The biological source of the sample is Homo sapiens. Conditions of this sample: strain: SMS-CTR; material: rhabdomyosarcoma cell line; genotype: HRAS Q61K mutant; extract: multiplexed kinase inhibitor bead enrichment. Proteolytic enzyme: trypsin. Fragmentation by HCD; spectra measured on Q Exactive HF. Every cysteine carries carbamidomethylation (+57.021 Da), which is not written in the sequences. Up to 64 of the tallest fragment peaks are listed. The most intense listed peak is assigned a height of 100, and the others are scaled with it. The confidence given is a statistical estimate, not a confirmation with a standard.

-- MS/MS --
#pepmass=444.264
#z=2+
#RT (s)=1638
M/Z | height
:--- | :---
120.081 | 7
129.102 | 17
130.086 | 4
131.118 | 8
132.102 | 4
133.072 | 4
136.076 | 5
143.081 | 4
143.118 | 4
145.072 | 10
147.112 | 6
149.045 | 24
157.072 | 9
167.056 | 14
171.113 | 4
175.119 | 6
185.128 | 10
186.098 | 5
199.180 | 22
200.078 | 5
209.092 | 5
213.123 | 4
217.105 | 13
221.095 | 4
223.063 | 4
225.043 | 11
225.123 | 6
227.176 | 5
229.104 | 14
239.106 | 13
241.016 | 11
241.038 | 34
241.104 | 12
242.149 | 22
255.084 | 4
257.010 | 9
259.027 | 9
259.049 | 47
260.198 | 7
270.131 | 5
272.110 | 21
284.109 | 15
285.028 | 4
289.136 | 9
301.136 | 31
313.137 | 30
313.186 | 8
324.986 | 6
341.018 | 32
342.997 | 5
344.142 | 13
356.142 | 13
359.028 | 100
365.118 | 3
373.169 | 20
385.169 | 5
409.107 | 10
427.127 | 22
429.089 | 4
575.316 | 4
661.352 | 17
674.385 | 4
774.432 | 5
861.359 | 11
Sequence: LLGSAGELK 60%
Annotated peaks: 147.112: y1 +K; 260.198: y2 +L; 661.352: y7; 774.432: y8 +L; 227.176: b2 +LL; 129.102: y1-H2O; 130.086: y1-NH3; 199.180: a2